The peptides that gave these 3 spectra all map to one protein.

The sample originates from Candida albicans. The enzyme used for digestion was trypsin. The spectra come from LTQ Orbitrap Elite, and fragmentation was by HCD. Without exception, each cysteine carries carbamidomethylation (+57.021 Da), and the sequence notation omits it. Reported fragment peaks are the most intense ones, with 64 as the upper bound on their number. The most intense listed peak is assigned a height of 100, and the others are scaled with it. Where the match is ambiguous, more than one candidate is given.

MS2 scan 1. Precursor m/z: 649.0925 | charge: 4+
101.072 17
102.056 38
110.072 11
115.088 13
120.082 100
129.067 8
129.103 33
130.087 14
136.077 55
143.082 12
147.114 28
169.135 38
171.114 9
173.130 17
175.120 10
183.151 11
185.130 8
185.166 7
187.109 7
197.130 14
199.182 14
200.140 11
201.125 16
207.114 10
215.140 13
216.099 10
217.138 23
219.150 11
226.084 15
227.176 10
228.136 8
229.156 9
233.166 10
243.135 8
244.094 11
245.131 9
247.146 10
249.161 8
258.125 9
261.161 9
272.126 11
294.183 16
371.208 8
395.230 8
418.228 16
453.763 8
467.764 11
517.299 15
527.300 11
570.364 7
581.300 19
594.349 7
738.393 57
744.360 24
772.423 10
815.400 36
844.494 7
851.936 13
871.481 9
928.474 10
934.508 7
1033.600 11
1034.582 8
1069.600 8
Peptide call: AAIRDPNPVVFLENEIAYGETFK (prob. 99%)
Fragment ions: 147.11 is y1, 294.18 is y2, 395.23 is y3, 581.30 is y5, 744.36 is y6, 815.40 is y7, 928.47 is y8, 143.08 is b2, 527.30 is b5, 738.39 is b7, 418.23 is b8++, 934.51 is b9, 467.76 is b9++, 1033.60 is b10, 517.30 is b10++, 129.10 is y1-H2O, 130.09 is y1-NH3, 115.09 is a2, 169.14 is int PV-CO, 185.13 is int AI, 197.13 is int PV, 215.14 is int LE-CO, 216.10 is int EN-CO, 219.15 is int VF-CO, 226.08 is int EN-H2O, 233.17 is int FL-CO, 243.14 is int LE, 244.09 is int EN, 247.15 is int VF, 261.16 is int FL, 102.06 is immonium E, 120.08 is immonium F, 136.08 is immonium Y

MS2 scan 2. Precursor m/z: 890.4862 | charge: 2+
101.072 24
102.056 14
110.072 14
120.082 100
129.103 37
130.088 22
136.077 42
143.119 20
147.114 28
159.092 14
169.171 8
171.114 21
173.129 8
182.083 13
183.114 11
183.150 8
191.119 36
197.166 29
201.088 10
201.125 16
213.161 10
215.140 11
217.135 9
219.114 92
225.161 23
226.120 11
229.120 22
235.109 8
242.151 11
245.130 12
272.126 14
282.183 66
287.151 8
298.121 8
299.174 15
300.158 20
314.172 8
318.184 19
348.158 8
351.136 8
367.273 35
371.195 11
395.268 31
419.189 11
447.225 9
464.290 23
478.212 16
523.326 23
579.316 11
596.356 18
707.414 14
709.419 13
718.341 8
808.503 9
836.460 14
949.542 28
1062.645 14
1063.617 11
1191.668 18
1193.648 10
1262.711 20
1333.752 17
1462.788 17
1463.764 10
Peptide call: FAVEAAEILEKDFGIK (prob. 99%)
Fragment ions: 147.11 is y1, 464.29 is y4, 579.32 is y5, 707.41 is y6, 836.46 is y7, 949.54 is y8, 1191.67 is y10, 1262.71 is y11, 1333.75 is y12, 1462.79 is y13, 219.11 is b2, 318.18 is b3, 447.23 is b4, 718.34 is b7, 1463.76 is b13, 129.10 is y1-H2O, 130.09 is y1-NH3, 191.12 is a2, 272.13 is int EAA, 300.16 is int AVE, 314.17 is int AEI, 371.20 is int AVEA, 102.06 is immonium E, 120.08 is immonium F

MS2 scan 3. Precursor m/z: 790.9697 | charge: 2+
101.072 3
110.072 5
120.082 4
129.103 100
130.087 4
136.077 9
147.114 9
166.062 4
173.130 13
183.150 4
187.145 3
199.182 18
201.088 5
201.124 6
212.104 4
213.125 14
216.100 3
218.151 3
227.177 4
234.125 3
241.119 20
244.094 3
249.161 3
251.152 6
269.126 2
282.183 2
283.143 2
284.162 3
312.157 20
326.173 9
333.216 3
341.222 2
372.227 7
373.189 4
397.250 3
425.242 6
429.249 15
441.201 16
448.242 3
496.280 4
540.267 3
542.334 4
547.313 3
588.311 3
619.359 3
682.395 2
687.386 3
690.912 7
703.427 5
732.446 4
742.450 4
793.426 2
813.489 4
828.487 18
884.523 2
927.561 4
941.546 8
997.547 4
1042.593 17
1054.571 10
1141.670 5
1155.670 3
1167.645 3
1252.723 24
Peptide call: SIKPLDVPAIVDSVK (prob. 99%)
Fragment ions: 147.11 is y1, 333.22 is y3, 448.24 is y4, 547.31 is y5, 828.49 is y8, 927.56 is y9, 1042.59 is y10, 1155.67 is y11, 1252.72 is y12, 690.91 is y13++, 201.12 is b2, 129.10 is y1-H2O, 130.09 is y1-NH3, 682.40 is y13-NH3++, 173.13 is a2, 282.18 is int PAI, 312.16 is int DVP, 326.17 is int PLD, 425.24 is int PLDV, 496.28 is int PAIVD
Probable second peptide in the scan: IHPSALIGPNVTIGPNVVVGEGAR (3+), giving 251.15 is b2, 588.31 is y6, 619.36 is b6, 687.39 is y7, 732.45 is b7, 997.55 is y10, 1054.57 is y11

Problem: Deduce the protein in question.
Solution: Pyruvate dehydrogenase E1 component subunit beta (PDB1, Q5A5V6).

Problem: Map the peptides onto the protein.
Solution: AAIRDPNPVVFLENEIAYGETFK (208-230), FAVEAAEILEKDFGIK (267-282), SIKPLDVPAIVDSVK (290-304).

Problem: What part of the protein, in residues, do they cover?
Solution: 54 of 379 residues; coverage 14%.